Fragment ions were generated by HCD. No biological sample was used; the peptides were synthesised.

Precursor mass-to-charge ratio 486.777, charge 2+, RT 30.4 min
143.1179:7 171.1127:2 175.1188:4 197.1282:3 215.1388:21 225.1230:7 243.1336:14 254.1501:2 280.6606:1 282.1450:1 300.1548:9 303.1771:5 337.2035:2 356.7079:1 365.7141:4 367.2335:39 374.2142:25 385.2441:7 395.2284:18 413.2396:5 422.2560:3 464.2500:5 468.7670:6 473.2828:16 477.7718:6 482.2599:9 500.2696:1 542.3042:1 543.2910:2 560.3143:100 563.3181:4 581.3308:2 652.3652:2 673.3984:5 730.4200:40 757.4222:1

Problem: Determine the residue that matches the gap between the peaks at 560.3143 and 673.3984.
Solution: Subtraction gives 113.0841, which matches the residue mass of leucine or isoleucine (L/I) (113.0841).

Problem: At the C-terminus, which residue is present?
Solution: Arginine, written R.

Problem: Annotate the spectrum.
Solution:
y5 560.31
y7 730.42
y3 374.21
a2 215.14
b4-H2O 395.23
y4 473.28
b2 243.13
b3 300.15
b5-H2O 482.26
b2-H2O 225.12
int. LG-CO 143.12
a4 385.24
precursor-H2O(2+) 477.77
b4 413.24
y2 303.18
y6 673.40
y7(2+) 365.71
y1 175.12
y8(2+) 422.26
y6(2+) 337.20
b6-H2O 581.33
int. LG 171.11
y5-NH3 543.29
b7-H2O 652.37
b3-H2O 282.15
y7-H2O(2+) 356.71
y5-H2O 542.30
b5 500.27
y5(2+) 280.66

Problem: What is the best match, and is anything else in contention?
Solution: ELGISVAQR [99%]

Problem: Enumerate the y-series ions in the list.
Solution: y1, y2, y3, y4, y5, y6, y7 and y8.